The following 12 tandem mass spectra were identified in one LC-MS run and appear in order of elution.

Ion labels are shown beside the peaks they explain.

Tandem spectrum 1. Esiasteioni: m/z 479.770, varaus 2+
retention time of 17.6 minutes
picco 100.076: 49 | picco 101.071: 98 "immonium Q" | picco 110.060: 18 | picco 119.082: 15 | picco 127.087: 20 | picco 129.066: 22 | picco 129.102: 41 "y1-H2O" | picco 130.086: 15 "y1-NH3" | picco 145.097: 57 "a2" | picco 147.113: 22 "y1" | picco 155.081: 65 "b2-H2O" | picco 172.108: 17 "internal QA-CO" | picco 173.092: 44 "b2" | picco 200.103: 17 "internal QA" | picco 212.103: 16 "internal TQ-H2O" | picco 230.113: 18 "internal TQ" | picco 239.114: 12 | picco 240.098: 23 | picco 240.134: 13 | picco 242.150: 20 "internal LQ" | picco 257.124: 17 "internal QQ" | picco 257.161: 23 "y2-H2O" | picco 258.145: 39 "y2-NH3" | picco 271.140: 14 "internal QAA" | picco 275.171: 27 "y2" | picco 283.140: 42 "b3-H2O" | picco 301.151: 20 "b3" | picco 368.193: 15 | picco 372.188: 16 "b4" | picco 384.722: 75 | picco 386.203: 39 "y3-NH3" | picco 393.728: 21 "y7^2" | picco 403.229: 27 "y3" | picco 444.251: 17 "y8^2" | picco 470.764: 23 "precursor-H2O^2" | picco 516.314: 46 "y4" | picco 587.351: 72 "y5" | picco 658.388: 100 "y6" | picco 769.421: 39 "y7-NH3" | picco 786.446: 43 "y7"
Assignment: ATQAALQQK (confidence 99%)

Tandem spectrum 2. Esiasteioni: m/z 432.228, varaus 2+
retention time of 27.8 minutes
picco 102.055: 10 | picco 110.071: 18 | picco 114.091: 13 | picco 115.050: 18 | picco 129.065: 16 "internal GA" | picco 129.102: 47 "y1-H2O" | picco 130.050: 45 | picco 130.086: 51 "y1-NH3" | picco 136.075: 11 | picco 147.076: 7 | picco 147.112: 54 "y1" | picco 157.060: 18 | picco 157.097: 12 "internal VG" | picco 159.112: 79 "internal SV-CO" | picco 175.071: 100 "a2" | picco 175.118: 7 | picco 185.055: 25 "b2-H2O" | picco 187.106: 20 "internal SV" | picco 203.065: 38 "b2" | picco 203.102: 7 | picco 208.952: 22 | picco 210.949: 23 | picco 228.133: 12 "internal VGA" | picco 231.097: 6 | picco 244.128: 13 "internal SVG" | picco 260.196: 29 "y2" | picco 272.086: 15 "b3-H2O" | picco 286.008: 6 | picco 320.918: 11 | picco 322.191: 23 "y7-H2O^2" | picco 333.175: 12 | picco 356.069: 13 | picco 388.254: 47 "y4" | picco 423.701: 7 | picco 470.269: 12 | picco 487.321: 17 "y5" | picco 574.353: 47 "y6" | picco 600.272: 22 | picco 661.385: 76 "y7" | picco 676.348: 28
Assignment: DSSSVGALK (confidence 99%)

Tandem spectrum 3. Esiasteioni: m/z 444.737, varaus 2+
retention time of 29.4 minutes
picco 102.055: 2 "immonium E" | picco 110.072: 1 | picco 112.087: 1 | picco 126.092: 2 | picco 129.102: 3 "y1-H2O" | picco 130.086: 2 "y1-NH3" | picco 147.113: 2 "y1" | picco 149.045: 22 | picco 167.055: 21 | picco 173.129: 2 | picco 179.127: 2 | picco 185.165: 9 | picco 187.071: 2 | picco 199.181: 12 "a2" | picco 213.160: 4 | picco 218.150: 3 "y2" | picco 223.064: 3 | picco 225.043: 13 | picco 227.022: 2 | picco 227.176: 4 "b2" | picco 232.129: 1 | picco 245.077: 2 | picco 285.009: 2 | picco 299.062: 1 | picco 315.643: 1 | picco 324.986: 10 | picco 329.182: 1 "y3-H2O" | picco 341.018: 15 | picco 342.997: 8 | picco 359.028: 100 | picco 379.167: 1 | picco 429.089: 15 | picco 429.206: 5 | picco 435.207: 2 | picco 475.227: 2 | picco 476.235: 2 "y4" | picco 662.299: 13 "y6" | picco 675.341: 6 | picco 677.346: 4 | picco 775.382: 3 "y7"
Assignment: LLADEEAK (confidence 90%)

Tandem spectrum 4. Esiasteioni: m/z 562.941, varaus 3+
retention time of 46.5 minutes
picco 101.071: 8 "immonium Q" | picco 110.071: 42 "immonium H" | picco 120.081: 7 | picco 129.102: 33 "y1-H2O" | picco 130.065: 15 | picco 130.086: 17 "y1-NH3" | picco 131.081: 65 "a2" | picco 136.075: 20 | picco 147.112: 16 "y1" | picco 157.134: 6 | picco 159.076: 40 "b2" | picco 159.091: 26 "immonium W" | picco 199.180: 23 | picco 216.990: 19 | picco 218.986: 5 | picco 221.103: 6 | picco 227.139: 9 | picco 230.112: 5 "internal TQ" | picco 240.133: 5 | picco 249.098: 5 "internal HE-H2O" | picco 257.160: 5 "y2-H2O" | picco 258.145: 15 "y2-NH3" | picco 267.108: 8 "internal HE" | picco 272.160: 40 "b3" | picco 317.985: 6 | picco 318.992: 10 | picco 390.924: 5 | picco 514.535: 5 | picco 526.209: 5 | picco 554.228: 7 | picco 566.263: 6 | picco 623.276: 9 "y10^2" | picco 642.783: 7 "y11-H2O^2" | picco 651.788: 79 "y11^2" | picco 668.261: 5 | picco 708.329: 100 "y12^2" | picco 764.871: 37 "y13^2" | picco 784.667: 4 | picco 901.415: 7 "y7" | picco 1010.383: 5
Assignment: SAILGDTQHESSWQK (confidence 90%)
Protein's organism: Brugia malayi

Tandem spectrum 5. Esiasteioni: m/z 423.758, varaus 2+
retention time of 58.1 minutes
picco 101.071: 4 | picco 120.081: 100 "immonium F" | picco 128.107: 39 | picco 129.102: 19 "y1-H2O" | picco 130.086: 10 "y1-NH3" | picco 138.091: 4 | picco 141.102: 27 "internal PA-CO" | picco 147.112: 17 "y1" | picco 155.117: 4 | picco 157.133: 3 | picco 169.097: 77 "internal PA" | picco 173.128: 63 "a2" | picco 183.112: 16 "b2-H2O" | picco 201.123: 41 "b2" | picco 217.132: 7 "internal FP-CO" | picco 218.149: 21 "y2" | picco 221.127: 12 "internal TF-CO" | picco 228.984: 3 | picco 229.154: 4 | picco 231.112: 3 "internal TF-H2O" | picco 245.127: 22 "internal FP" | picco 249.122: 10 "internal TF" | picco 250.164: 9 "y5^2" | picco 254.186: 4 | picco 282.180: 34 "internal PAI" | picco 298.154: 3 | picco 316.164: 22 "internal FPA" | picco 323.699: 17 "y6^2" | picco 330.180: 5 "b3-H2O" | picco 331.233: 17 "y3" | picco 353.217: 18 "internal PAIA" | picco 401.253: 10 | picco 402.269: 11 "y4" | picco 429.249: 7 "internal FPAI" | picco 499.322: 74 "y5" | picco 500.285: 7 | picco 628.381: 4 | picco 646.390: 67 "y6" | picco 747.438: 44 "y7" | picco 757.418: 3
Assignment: VTFPAIAK (confidence 99%)

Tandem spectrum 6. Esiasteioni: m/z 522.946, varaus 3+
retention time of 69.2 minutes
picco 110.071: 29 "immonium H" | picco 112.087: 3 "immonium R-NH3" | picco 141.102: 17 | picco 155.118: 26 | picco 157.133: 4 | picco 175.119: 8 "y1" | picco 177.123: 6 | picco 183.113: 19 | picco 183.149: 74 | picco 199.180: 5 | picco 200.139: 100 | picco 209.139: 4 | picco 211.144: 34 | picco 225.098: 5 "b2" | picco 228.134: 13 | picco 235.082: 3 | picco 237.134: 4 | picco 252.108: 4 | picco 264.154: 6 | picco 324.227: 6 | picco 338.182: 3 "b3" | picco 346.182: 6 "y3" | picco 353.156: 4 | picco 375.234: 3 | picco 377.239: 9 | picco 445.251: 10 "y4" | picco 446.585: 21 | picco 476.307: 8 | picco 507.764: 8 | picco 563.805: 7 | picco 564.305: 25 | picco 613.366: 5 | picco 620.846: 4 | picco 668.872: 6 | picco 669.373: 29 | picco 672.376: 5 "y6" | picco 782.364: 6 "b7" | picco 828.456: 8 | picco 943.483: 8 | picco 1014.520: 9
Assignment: HSLLESDINIVGNR (confidence 90%)

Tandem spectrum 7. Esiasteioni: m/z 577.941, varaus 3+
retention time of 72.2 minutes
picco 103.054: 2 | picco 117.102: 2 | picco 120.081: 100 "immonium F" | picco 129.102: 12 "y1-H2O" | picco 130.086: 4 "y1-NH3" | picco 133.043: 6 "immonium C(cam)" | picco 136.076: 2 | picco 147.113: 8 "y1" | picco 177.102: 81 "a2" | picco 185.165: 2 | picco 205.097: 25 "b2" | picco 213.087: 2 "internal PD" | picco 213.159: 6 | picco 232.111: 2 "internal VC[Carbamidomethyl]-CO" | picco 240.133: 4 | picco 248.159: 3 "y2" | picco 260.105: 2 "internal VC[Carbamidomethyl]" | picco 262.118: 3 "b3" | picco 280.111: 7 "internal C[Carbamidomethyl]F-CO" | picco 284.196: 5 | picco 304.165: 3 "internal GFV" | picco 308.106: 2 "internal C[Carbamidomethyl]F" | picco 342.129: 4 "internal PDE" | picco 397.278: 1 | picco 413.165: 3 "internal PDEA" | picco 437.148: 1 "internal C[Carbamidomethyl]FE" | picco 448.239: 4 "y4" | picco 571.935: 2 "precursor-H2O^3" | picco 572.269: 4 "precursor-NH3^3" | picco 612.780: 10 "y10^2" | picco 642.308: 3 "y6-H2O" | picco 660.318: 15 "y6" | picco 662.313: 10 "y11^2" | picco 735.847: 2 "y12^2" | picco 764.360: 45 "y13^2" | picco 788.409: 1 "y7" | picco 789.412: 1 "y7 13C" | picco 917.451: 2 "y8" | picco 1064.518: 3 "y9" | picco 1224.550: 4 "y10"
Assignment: GFGFVC[Carbamidomethyl]FEKPDEATK (confidence 99%)

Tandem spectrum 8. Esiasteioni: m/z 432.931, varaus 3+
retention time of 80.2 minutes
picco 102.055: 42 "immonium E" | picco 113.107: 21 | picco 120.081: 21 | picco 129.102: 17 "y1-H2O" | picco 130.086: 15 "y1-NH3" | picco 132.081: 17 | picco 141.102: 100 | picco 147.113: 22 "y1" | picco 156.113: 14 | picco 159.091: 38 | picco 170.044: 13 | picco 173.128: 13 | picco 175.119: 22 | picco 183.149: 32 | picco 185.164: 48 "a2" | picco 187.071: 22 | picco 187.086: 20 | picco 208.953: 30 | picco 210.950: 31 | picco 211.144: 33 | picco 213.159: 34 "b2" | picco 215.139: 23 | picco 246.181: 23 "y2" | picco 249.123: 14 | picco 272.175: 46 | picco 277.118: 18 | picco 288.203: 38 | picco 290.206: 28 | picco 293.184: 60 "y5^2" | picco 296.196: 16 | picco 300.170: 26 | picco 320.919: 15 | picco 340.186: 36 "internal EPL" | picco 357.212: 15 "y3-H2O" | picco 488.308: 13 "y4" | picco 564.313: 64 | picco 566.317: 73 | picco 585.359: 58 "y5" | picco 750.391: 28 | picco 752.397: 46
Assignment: IVLTVGEPLEVK (confidence 90%)

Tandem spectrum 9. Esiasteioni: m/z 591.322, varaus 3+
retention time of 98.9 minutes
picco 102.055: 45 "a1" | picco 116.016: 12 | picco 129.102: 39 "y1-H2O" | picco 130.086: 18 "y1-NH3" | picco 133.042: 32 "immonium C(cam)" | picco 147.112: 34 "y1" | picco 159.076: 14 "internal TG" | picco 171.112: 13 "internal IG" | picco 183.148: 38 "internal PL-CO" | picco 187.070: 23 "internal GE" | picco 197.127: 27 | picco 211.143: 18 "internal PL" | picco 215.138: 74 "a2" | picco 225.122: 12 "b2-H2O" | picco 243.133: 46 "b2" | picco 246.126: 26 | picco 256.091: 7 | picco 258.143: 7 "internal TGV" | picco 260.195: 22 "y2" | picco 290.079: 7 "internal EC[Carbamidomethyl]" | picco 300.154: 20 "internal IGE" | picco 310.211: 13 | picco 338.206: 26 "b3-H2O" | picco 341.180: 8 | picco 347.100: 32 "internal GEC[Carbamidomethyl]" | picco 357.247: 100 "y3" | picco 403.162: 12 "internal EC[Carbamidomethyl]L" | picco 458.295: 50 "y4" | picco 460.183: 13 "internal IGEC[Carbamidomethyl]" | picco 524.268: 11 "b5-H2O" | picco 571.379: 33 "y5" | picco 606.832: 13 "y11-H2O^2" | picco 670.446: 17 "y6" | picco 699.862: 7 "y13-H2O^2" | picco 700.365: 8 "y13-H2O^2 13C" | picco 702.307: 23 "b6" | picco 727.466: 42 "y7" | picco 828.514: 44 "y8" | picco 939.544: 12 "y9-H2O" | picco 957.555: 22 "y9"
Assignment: ELIGEC[Carbamidomethyl]LETGVLTPLK (confidence 99%)
Protein's organism: Brugia malayi

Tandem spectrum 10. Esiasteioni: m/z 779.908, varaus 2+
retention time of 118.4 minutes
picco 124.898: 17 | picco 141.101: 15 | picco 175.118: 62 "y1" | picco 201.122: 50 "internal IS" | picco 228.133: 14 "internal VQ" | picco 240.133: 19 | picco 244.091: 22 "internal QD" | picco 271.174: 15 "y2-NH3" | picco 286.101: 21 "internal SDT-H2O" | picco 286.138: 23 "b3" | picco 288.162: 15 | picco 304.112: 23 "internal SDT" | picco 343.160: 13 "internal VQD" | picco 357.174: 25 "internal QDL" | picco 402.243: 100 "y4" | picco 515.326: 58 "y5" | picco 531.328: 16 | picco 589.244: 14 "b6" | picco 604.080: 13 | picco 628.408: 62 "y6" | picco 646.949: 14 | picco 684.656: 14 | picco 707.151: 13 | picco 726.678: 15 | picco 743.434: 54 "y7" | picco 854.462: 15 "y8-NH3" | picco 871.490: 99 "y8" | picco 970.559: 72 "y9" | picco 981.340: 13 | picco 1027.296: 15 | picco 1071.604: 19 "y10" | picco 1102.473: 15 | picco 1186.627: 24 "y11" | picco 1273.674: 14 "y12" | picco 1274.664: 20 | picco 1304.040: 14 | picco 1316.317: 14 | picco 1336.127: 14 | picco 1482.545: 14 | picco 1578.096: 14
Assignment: GDISDTVQDLLGGLR (confidence 99%)
Protein's organism: Brugia malayi

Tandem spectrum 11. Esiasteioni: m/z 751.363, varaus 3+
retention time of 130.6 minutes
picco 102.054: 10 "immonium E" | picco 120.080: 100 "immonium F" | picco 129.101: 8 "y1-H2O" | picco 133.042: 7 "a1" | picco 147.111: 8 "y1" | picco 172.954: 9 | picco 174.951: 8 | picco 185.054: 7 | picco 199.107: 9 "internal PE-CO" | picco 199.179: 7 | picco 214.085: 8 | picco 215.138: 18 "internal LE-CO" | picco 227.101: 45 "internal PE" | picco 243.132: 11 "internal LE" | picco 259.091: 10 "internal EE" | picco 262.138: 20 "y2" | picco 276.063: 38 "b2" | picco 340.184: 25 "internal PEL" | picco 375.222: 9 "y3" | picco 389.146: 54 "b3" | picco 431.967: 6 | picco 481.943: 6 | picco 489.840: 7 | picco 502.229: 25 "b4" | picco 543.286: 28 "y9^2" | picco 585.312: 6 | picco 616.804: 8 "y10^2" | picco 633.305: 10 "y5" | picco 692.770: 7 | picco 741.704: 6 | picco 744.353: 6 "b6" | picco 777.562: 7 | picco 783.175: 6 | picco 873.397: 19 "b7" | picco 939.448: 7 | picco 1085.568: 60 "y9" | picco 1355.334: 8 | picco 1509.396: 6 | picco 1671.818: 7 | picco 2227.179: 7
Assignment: C[Carbamidomethyl]DLLLEEFM[Oxidation]PELIEELDK (confidence 99%)
Protein's organism: Brugia malayi

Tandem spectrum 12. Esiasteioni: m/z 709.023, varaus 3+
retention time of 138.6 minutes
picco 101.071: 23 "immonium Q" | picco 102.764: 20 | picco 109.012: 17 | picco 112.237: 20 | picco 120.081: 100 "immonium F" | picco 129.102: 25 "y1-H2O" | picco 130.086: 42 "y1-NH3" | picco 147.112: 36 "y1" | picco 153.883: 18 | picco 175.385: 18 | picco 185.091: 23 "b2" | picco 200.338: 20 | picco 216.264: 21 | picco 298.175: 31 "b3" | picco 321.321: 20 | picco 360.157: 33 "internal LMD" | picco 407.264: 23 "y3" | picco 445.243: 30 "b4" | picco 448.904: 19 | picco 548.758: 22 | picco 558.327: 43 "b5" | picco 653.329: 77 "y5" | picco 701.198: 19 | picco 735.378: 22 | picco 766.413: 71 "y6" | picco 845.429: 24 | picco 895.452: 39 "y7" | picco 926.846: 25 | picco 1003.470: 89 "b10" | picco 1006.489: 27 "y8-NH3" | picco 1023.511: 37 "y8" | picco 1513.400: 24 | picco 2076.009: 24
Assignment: SPLFLGSADDVQELMDFIK (confidence 99%)
Protein's organism: Brugia malayi

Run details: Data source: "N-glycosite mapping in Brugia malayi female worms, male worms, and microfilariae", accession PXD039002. Organism(s): Brugia malayi. Sample conditions: material: whole worms; time: adult female; treatment: PNGase F deglycosylation in 18O water; extract: total tryptic peptides (no enrichment). Cleaved with trypsin. For these measurements the instrument was Q Exactive and fragmentation was done by HCD.